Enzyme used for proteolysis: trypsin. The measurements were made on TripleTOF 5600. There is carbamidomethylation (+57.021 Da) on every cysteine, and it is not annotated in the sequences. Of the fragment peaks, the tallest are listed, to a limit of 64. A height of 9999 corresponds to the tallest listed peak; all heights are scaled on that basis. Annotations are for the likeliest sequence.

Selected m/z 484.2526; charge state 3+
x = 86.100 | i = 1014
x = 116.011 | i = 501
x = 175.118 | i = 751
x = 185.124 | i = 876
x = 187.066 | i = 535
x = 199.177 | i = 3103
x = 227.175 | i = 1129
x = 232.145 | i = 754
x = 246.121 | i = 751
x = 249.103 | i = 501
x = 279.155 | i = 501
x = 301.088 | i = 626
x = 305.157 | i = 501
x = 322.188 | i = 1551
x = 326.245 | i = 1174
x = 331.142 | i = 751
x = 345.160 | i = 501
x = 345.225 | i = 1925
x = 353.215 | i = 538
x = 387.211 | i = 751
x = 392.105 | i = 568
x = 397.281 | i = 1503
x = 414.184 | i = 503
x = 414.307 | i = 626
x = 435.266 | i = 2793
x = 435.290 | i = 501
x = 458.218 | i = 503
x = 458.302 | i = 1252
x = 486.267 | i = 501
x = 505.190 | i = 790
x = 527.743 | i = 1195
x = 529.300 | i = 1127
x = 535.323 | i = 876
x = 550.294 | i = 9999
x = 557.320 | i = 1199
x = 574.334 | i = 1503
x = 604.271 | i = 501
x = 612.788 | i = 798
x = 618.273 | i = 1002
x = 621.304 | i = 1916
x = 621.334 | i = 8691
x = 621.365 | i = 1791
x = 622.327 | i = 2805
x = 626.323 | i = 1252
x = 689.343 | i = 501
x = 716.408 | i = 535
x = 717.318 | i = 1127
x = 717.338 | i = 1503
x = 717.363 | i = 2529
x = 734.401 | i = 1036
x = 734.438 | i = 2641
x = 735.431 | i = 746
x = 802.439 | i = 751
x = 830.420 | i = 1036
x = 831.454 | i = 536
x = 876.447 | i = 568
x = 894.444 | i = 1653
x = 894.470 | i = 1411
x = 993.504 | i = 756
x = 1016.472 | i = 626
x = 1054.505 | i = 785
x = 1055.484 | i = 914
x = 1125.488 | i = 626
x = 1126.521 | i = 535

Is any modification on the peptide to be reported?
None to report.

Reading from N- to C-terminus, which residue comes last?
R (arginine).

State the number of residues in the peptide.
The peptide is 12 residues long.

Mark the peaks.
y1 +R at 175.118; y2 +F at 322.188; y3 +I at 435.266; y4 +D at 550.294; y5 +A at 621.334; y7 +CL at 894.444; y8++ +C at 527.743; y10++ +VA at 612.788; b2 +LL at 227.175; b3 +V at 326.245; b4 +A at 397.281; b5 +C at 557.320; b6 +C at 717.338; b7 +L at 830.420; b9 +AD at 1016.472; y2-NH3 at 305.157; y6-H2O at 716.408; y7-H2O at 876.447; a2 at 199.177; a6 at 689.343; int(VAC) at 331.142; int(CLA) at 345.160; int(ACC) at 392.105; int(ACCL) at 505.190

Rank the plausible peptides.
LLVACCLADIFR [confident, 99%]

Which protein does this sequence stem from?
Sister chromatid cohesion protein PDS5 homolog A (PDS5A, Q29RF7), residues 88 to 99; it is shared, with other genes numbering 1.

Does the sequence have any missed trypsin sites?
It has none.

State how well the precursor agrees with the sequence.
The mass error is -7.7 ppm, as the calculated m/z is 484.2564.